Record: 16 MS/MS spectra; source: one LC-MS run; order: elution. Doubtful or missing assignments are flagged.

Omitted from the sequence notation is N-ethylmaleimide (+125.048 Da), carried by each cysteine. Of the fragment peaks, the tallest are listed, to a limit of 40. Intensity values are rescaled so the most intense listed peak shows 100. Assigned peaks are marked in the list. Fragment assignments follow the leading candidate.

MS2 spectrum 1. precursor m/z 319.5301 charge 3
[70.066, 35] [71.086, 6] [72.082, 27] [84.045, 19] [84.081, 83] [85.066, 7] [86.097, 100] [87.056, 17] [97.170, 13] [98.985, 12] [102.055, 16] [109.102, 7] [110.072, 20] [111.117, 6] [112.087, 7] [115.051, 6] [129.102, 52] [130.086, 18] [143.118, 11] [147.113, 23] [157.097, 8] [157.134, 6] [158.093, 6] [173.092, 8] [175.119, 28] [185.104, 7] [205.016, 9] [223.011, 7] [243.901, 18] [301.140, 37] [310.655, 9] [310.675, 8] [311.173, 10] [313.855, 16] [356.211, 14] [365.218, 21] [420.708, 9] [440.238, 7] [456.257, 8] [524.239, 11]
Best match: no confident match
Observed mass: 955.568 Da

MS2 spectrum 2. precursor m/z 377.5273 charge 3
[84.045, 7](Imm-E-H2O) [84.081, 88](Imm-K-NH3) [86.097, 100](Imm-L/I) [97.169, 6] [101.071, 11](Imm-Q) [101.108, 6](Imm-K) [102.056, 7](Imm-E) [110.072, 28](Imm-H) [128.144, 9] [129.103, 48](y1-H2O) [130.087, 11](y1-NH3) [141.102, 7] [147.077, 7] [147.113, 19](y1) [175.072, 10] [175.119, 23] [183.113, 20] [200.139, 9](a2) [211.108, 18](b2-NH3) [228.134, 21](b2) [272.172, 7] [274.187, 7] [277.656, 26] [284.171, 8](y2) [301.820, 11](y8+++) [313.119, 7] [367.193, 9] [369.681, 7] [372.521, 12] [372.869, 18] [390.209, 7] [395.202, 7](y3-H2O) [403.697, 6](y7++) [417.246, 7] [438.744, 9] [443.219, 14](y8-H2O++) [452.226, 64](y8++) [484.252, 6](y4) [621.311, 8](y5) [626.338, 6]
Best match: LNPGQHAEHK (0.95)
Modifications: none; Mass error: -2.5 ppm; Matched intensity: 71%; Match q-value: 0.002; Observed mass: 1129.560 Da

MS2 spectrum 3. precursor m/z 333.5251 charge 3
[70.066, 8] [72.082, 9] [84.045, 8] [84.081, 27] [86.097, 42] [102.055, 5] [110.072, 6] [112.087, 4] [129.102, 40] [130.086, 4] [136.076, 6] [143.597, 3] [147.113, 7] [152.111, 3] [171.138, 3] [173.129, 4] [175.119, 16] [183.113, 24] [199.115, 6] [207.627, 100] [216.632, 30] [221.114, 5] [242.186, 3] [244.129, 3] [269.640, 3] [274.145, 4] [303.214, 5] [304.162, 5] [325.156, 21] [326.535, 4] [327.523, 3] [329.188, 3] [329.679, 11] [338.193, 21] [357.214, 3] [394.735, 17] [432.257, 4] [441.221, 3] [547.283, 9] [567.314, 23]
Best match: not identified
Observed mass: 997.553 Da

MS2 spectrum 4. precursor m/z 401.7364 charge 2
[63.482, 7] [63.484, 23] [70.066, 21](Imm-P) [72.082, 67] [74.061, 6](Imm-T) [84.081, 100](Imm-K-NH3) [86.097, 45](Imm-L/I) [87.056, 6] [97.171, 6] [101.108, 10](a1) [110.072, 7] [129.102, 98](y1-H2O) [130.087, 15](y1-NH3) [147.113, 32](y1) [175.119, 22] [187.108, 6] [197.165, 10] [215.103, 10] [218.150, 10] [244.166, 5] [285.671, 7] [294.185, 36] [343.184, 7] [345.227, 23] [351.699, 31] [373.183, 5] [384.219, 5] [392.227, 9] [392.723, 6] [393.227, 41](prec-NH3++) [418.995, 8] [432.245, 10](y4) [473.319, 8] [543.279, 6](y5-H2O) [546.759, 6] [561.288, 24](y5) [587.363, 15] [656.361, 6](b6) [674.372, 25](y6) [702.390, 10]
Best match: KIESPTK (0.55) or KLEGDLK (0.20) or KLEDIGK (0.10)
Different peptides fit this precursor.
Observed mass: 801.458 Da

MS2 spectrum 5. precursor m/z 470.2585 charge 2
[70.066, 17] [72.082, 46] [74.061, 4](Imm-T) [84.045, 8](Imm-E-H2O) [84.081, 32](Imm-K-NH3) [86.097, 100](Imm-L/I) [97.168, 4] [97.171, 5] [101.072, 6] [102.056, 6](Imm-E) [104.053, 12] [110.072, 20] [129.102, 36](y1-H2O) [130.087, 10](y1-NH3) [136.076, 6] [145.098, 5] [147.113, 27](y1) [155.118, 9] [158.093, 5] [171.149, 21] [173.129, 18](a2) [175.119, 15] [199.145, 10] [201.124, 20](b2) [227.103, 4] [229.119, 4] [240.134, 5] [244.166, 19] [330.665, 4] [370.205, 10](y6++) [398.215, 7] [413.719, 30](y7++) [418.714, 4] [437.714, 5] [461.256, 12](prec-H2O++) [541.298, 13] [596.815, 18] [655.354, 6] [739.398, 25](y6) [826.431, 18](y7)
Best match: LSSKETFK (0.30)
Observed mass: 938.502 Da

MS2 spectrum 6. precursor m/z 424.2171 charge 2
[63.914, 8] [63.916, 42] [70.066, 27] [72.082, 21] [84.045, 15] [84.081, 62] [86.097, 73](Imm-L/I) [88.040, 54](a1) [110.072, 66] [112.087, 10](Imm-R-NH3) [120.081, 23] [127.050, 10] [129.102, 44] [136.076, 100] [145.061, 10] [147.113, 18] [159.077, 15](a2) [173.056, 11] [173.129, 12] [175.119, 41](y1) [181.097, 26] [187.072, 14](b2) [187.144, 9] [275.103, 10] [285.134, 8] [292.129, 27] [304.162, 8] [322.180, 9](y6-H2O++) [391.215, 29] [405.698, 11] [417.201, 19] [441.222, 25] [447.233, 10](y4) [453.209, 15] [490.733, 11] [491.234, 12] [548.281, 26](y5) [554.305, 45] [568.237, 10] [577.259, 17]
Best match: DALTNASR (0.65)
Observed mass: 846.420 Da

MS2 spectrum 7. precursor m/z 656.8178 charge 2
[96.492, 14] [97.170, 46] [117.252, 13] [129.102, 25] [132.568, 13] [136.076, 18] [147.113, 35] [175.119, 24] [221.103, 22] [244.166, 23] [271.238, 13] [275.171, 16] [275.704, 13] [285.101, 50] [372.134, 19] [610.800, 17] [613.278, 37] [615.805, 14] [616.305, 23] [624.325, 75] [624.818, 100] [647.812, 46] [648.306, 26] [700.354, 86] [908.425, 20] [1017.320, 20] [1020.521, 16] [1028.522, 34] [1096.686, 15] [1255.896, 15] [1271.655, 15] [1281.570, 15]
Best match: no peptide assigned
Observed mass: 1311.621 Da

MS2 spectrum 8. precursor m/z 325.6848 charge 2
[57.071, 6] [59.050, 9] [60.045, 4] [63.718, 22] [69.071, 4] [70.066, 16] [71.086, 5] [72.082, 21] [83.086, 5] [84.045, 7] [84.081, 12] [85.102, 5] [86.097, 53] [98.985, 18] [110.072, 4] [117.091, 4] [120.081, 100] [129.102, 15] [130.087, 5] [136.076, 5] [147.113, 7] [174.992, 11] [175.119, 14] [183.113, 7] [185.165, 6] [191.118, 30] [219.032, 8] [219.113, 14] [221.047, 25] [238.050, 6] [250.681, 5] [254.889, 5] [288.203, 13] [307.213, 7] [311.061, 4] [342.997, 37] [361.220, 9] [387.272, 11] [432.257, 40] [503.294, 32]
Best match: not identified
Observed mass: 649.355 Da

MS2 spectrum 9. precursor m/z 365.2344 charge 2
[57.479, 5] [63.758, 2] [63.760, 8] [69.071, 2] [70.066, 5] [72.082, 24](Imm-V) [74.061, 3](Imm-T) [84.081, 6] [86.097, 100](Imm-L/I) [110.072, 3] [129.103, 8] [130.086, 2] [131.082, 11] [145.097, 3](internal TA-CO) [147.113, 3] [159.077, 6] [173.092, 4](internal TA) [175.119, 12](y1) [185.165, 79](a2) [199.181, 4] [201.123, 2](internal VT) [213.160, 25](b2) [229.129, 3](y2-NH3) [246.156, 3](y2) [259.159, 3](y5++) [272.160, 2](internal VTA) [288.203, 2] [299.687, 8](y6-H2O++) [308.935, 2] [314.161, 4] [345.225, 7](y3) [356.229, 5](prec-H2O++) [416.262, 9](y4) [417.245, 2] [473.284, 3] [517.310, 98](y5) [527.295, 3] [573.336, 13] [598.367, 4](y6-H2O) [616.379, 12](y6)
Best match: IVTAVAR (0.95)
Modifications: none; Mass error: -0.3 ppm; Matched intensity: 81%; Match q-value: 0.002; Observed mass: 728.454 Da

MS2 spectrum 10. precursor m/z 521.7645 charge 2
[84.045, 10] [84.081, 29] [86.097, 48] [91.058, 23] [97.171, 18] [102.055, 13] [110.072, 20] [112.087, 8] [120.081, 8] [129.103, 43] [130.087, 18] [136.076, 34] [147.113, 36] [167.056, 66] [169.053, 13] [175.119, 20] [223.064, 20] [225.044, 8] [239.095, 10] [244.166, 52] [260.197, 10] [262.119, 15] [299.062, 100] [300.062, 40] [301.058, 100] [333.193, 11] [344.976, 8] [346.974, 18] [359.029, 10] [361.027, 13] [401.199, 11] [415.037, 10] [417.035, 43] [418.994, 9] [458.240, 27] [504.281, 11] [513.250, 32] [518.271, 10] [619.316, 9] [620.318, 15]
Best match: no confident match
Observed mass: 1041.514 Da

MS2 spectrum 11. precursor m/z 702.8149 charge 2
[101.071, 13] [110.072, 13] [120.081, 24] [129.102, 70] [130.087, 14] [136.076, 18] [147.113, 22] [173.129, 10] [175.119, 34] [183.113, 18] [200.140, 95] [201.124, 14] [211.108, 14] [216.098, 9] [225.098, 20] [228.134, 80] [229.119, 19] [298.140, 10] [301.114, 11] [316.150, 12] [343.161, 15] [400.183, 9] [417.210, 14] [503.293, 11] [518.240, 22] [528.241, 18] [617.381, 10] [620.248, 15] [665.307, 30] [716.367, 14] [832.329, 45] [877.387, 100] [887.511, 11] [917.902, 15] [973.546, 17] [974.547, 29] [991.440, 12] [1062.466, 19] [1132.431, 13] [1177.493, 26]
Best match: unknown
Observed mass: 1403.615 Da

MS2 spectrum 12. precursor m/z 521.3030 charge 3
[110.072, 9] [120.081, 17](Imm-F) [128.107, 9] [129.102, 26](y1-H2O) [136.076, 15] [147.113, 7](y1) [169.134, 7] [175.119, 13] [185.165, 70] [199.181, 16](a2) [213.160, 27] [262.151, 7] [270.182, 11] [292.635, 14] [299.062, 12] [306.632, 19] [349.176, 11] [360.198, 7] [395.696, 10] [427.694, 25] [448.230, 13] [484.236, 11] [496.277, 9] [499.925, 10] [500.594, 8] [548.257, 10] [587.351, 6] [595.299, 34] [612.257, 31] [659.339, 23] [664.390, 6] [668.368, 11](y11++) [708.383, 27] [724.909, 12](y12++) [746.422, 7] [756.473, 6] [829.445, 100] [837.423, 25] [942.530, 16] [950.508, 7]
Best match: ILNFLKDTTQLQK (0.65)
Observed mass: 1560.887 Da

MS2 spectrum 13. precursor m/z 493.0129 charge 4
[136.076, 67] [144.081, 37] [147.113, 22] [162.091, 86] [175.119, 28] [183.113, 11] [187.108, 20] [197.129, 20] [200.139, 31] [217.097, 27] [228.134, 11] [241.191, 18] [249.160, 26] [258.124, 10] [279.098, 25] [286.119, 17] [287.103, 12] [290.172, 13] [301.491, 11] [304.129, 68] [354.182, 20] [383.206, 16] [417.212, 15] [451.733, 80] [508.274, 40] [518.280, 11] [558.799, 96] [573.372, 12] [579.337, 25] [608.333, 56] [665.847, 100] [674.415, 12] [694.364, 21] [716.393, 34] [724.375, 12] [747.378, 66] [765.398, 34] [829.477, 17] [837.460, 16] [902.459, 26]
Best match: unassigned
Observed mass: 1968.022 Da

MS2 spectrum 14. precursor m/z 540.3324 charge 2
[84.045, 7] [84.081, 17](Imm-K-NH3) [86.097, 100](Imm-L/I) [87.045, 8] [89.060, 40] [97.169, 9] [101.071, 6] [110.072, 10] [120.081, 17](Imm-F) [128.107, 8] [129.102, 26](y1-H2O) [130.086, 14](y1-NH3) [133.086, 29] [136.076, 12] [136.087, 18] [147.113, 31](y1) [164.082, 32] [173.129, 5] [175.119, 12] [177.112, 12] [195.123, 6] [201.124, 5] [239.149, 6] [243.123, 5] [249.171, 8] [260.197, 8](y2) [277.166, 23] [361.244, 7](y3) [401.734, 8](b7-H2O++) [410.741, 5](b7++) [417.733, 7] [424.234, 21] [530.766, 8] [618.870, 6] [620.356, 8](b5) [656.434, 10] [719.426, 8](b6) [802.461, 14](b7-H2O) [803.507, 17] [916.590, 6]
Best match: STFKRVTIK (0.70)
Observed mass: 1078.650 Da

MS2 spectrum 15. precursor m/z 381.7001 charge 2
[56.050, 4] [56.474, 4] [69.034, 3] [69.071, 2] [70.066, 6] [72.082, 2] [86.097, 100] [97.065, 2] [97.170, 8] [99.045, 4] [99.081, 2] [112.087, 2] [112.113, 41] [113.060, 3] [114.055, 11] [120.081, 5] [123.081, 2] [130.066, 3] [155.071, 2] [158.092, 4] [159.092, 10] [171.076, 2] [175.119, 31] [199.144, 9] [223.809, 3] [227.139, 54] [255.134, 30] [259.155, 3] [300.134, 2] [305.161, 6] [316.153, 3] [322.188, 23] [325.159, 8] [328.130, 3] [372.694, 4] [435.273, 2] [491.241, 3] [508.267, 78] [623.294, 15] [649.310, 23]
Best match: unknown
Observed mass: 761.386 Da

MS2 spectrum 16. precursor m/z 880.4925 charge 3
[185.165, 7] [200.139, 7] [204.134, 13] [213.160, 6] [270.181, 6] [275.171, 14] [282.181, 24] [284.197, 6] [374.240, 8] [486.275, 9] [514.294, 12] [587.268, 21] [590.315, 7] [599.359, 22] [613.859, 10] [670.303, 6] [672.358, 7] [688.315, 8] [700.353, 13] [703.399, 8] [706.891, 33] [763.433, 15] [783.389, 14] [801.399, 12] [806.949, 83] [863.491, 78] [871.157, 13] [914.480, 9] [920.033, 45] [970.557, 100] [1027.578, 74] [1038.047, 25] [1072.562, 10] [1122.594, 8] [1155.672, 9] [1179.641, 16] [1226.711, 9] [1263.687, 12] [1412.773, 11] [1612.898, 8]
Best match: unassigned
Observed mass: 2638.456 Da

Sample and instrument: Sample organism: Drosophila melanogaster. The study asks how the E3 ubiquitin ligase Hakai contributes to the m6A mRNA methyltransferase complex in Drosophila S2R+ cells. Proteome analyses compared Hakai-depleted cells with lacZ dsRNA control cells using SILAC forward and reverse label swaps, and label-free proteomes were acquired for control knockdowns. Sample conditions: strain: S2R+; material: cells; genotype: control knockdown (lacZ dsRNA). Cleaved with trypsin. MS instrument: Q Exactive Plus | fragmentation: HCD.